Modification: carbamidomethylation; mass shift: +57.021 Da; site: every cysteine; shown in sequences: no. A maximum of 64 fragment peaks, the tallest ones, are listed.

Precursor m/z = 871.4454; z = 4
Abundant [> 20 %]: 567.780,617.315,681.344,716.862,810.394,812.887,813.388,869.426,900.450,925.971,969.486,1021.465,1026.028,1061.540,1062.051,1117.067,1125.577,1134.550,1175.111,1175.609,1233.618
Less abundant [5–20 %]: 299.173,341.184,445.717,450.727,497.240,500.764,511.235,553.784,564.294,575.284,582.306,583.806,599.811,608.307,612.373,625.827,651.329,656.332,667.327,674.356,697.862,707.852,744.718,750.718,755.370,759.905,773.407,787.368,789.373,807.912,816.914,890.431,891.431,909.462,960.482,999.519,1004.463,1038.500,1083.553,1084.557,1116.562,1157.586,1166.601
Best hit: FSPDKVDTMIVQAISLLDDLDKEVNNYIMR, confident, 99%
PTMs: none | Theoretical neutral mass: 3481.7473 Da | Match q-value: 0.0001 | Precursor neutral mass: 3481.752 Da | Order not shown by the fragments: F1-S2, P3-K5, L20-D21, Y27-R30
Assignments: {"582.306": "y4", "810.394": "y6", "909.462": "y7", "1038.500": "y8", "1166.601": "y9", "583.806": "y9^2", "697.862": "y11^2", "755.370": "y12^2", "812.887": "y13^2", "869.426": "y14^2", "925.971": "y15^2", "969.486": "y16^2", "1026.028": "y17^2", "1061.540": "y18^2", "1125.577": "y19^2", "750.718": "y19^3", "1175.111": "y20^2", "1083.553": "y28^3", "575.284": "b5", "674.356": "b6", "789.373": "b7", "890.431": "b8", "445.717": "b8^2", "1021.465": "b9", "511.235": "b9^2", "1134.550": "b10", "567.780": "b10^2", "1233.618": "b11", "617.315": "b11^2", "681.344": "b12^2", "716.862": "b13^2", "773.407": "b14^2", "816.914": "b15^2", "564.294": "y4-H2O", "960.482": "y16-H2O^2", "1116.562": "y19-H2O^2", "1117.067": "y19-NH3^2", "608.307": "b11-H2O^2", "707.852": "b13-H2O^2", "807.912": "b15-H2O^2", "299.173": "int(VQA)", "341.184": "int(PDK)", "813.388": "y13^2+i", "1062.051": "y18^2+i", "1175.609": "y20^2+i"}

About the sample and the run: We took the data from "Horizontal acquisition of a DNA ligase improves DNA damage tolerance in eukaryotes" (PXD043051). The specimen is from Adineta vaga. Cleavage enzyme: trypsin. Spectra were acquired on timsTOF Pro.